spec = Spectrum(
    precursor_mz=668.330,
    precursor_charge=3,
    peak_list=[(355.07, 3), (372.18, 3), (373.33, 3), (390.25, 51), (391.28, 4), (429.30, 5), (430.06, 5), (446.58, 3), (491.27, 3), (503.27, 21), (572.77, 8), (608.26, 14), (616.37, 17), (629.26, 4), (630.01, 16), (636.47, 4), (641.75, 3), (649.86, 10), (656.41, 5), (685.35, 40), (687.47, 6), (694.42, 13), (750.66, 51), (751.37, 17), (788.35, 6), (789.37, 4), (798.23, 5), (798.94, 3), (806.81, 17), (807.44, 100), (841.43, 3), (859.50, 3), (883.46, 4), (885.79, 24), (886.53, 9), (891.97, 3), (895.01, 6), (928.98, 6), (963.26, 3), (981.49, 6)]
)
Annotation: y3 +NEK 390.25; y4 +L 503.27; y5 +L 616.37; y6 +A 687.47; y8 +AT 859.50; y16^2+ 895.01; b9 981.49; b9^2+ 491.27; b10^2+ +Y 572.77; b11^2+ +A 608.26; b13^2+ +TA 694.42; b14^2+ +L 750.66; b15^2+ +L 807.44; b17^2+ +NE 928.98; y3-H2O 372.18; y8-H2O 841.43; b9-H3PO4 883.46; b12-H2O^2+ 649.86; b13-H2O^2+ 685.35; y3 isotope 391.28
Interpretation: TIS(ph)AQDTLAYATALLNEK
Probability: 55%
Not ruled out: TISAQDT(ph)LAYATALLNEK 25%; T(ph)ISAQDTLAYATALLNEK 10%
Positional isomers that this scan does not fully resolve.
From protein: Ubiquitin carboxyl-terminal hydrolase 24 (Usp24, B1AY13); Protein positions: 2556-2573; Protein's organism: Mus musculus

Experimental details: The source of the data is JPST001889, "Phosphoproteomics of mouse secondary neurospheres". The sample was taken from Mus musculus. Conditions of this sample: material: secondary neurospheres (neural stem cells). The enzyme used for digestion was trypsin. Recorded on LTQ Orbitrap. Fragments were measured at unit resolution, so match them within 0.5 m/z.